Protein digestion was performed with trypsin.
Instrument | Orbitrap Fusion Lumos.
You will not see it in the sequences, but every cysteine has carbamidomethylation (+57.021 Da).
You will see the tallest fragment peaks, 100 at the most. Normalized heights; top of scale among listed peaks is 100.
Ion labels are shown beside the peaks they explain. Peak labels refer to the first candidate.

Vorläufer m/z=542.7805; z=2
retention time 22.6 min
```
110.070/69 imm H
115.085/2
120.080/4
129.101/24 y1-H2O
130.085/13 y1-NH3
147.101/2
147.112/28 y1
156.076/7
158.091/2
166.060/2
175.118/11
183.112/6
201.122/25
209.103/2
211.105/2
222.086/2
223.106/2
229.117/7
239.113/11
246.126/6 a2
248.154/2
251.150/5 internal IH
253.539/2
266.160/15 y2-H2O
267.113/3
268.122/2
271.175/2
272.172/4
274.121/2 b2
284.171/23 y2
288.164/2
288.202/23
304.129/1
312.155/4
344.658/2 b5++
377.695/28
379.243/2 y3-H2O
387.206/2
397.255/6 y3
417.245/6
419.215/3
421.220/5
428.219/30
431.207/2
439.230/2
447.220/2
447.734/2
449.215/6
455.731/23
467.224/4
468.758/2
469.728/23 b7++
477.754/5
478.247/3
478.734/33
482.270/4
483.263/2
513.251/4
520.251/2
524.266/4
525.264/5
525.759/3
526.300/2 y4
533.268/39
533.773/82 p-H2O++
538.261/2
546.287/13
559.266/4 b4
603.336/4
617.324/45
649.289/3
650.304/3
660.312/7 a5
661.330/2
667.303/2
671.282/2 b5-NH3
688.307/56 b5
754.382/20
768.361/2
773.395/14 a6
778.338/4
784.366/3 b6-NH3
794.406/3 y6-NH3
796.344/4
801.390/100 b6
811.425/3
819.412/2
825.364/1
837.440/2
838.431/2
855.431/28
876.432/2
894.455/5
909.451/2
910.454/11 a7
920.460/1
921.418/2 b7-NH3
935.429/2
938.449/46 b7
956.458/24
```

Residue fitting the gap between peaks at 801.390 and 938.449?
Measured gap 137.059 versus residue mass 137.059: a match to histidine (H).

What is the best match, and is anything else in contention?
1) CLREEIHK (98%)

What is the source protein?
Transmembrane emp24 domain-containing protein 10 (TMED10, P49755), residues 43 to 50.

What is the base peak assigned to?
Identity of m/z 801.390: b6 - the first 6 residues (CLREEI), charge 1+.

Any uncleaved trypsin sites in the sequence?
Number missed: 1, directly after R3.

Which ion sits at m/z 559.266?
At m/z 559.266: b4, corresponding to the first 4 residues (CLRE), charge 1+.